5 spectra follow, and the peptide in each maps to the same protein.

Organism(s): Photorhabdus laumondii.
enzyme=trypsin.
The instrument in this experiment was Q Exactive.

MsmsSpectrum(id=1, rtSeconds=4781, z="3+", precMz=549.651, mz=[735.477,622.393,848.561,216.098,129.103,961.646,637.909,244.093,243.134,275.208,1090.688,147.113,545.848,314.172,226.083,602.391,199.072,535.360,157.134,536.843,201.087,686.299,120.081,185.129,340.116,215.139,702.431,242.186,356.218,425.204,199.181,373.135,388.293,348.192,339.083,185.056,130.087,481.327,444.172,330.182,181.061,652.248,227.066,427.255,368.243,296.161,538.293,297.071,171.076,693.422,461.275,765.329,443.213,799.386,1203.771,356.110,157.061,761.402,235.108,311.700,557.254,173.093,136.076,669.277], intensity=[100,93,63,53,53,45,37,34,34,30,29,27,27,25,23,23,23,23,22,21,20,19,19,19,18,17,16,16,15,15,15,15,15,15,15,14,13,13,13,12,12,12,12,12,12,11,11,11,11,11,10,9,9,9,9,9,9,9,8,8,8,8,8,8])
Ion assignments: 120.081 immonium F | 129.103 y1-H2O | 130.087 y1-NH3 | 147.113 y1 | 157.134 internal AL-CO | 173.093 internal EA-CO | 185.129 internal AL | 201.087 internal EA | 215.139 internal LE-CO | 216.098 a2 | 226.083 b2-H2O | 227.066 b2-NH3 | 235.108 internal SF | 242.186 internal LK | 243.134 internal LE | 244.093 b2 | 275.208 y2 | 296.161 internal EAL-H2O | 311.700 y5^2 | 314.172 internal EAL | 330.182 internal LSF-H2O | 348.192 internal LSF | 356.110 b3-NH3 | 356.218 internal LEL | 368.243 y6^2 | 373.135 b3 | 388.293 y3 | 427.255 internal ALEL | 443.213 internal EEAL | 444.172 b4 | 461.275 internal LLSF | 481.327 y8^2 | 535.360 y4 | 536.843 y9-H2O^2 | 545.848 y9^2 | 557.254 b5 | 602.391 y10^2 | 622.393 y5 | 637.909 y11^2 | 669.277 b6-NH3 | 686.299 b6 | 693.422 y12-H2O^2 | 702.431 y12^2 | 735.477 y6 | 799.386 b7 | 848.561 y7 | 961.646 y8 | 1090.688 y9 | 1203.771 y10
Top candidate: NEEALELLLSFLKK [almost certain]

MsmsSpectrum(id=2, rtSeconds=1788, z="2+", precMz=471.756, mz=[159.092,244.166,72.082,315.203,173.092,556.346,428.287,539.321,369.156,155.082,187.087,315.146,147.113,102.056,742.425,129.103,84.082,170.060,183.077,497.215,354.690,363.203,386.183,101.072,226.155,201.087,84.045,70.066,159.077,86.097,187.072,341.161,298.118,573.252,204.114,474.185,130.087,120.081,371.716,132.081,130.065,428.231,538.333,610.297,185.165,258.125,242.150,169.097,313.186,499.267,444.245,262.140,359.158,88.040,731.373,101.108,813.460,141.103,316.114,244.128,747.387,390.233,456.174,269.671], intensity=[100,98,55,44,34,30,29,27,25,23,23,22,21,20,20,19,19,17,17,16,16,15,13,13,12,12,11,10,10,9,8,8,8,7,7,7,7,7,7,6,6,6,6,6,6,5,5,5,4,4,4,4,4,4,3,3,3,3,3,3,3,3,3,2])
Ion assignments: 70.066 immonium P | 84.045 immonium E-H2O | 84.082 immonium K-NH3 | 86.097 immonium L/I | 101.072 immonium Q | 101.108 immonium K | 102.056 a1 | 129.103 y1-H2O | 130.087 y1-NH3 | 141.103 internal AP-CO | 147.113 y1 | 159.092 immonium W | 169.097 internal AP | 173.092 a2 | 183.077 b2-H2O | 201.087 b2 | 226.155 y2-H2O | 242.150 internal QL | 244.166 y2 | 258.125 internal AW | 313.186 internal QLA | 315.146 internal WQ | 315.203 y3 | 363.203 y6-NH3^2 | 369.156 b3-H2O | 371.716 y6^2 | 386.183 internal AWQ | 428.231 internal WQL | 428.287 y4 | 497.215 b4-H2O | 499.267 internal AWQL | 539.321 y5-NH3 | 556.346 y5 | 610.297 b5-H2O | 742.425 y6 | 813.460 y7
Top candidate: EAWQLAPK [almost certain]

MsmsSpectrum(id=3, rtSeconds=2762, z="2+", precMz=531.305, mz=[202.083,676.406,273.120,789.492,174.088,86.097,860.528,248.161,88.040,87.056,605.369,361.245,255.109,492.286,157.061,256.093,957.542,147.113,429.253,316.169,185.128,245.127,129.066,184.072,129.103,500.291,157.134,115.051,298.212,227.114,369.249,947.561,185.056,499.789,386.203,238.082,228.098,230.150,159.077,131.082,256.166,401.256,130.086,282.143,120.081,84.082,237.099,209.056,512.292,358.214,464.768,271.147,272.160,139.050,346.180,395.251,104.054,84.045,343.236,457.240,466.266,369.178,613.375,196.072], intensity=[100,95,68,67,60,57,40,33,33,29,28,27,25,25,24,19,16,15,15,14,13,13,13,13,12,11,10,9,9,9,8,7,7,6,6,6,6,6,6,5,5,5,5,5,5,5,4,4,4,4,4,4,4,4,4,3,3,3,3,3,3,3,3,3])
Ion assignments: 84.082 immonium K-NH3 | 86.097 immonium L/I | 87.056 a1 | 104.054 immonium M | 129.103 y1-H2O | 130.086 y1-NH3 | 131.082 internal SA-CO | 147.113 y1 | 157.134 internal AI-CO | 159.077 internal SA | 174.088 a2 | 184.072 b2-H2O | 185.056 b2-NH3 | 185.128 internal AI | 202.083 b2 | 230.150 y2-H2O | 245.127 a3 | 248.161 y2 | 255.109 b3-H2O | 256.093 b3-NH3 | 256.166 internal AIA | 272.160 internal SAI | 273.120 b3 | 298.212 internal IAL | 316.169 internal ALM | 343.236 y3-H2O | 346.180 internal MLT | 358.214 a4 | 361.245 y3 | 369.178 b4-NH3 | 369.249 internal AIAL | 386.203 b4 | 395.251 y7^2 | 429.253 a5 | 457.240 b5 | 492.286 y4 | 605.369 y5 | 676.406 y6 | 789.492 y7 | 860.528 y8 | 947.561 y9
Top candidate: NSAIALMLTK [almost certain]

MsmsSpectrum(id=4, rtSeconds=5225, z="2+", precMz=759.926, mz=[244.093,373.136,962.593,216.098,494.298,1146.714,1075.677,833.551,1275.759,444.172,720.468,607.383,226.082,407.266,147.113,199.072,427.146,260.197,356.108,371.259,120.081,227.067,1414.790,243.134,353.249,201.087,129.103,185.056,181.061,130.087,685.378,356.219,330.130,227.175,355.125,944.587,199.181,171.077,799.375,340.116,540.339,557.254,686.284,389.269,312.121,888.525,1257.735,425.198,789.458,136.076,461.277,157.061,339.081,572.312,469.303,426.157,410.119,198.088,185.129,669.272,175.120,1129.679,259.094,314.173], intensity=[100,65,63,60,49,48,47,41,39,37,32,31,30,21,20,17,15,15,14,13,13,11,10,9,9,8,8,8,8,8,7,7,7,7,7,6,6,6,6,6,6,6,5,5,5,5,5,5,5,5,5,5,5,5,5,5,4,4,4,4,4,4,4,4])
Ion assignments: 120.081 immonium F | 129.103 y1-H2O | 130.087 y1-NH3 | 147.113 y1 | 185.129 internal AL | 199.181 internal LL-CO | 201.087 internal EA | 216.098 a2 | 226.082 b2-H2O | 227.067 b2-NH3 | 227.175 internal LL | 243.134 internal LE | 244.093 b2 | 259.094 internal EE | 260.197 y2 | 312.121 internal EEA-H2O | 314.173 internal EAL | 330.130 internal EEA | 355.125 b3-H2O | 356.108 b3-NH3 | 356.219 internal LEL | 373.136 b3 | 407.266 y3 | 426.157 b4-H2O | 427.146 b4-NH3 | 444.172 b4 | 461.277 internal LLSF | 469.303 internal LELL | 494.298 y4 | 557.254 b5 | 607.383 y5 | 669.272 b6-NH3 | 720.468 y6 | 833.551 y7 | 944.587 y8-H2O | 962.593 y8 | 1075.677 y9 | 1129.679 y10-NH3 | 1146.714 y10 | 1257.735 y11-H2O | 1275.759 y11
Top candidate: NEEALELLLSFLK [almost certain]

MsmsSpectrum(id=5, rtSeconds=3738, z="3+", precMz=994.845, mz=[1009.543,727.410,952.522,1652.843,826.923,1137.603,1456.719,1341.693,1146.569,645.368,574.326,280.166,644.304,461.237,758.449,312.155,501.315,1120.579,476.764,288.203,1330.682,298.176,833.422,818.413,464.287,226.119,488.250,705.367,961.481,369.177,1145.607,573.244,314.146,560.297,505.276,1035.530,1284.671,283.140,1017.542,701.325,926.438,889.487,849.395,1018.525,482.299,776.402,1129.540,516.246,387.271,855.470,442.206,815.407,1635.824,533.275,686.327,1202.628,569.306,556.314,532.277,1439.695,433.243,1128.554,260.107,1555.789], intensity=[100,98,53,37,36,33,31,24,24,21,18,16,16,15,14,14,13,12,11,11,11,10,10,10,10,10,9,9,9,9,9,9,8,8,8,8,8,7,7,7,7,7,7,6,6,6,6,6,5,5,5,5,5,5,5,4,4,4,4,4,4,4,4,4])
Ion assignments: 226.119 internal QP | 260.107 internal MQ | 280.166 internal PTV-H2O | 283.140 internal GQP | 288.203 y2 | 298.176 internal PTV | 312.155 internal PVD | 314.146 internal QQG | 369.177 internal PVDG | 387.271 y3 | 442.206 internal QQGQ | 461.237 internal PTVY | 464.287 b5-H2O | 476.764 y8^2 | 482.299 b5 | 501.315 y4 | 505.276 y9^2 | 516.246 internal PVDGF | 560.297 y10-H2O^2 | 569.306 y10^2 | 574.326 internal PTVYI | 644.304 internal PVDGFQ | 645.368 b6 | 705.367 internal PTVYIM | 727.410 y6 | 758.449 b7 | 818.413 y15-NH3^2 | 826.923 y15^2 | 855.470 y7 | 889.487 b8 | 952.522 y8 | 1009.543 y9 | 1017.542 b9 | 1120.579 y10-NH3 | 1137.603 y10 | 1145.607 b10 | 1202.628 b11 | 1284.671 y11 | 1330.682 b12 | 1341.693 y12 | 1439.695 y13-NH3 | 1456.719 y13 | 1555.789 y14 | 1635.824 y15-NH3 | 1652.843 y15
Top candidate: AIPTVYIMQQGQPVDGFQGPQPENVIR [almost certain]

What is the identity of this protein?
Tetratricopeptide repeat protein (GPY51_11315, A0A6L9JMS0).

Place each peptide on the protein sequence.
AIPTVYIMQQGQPVDGFQGPQPENVIR (78-104), EAWQLAPK (140-147), NSAIALMLTK (148-157), NEEALELLLSFLK (233-245), NEEALELLLSFLKK (233-246).

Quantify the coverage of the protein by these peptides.
59 of 285 residues; coverage 21%.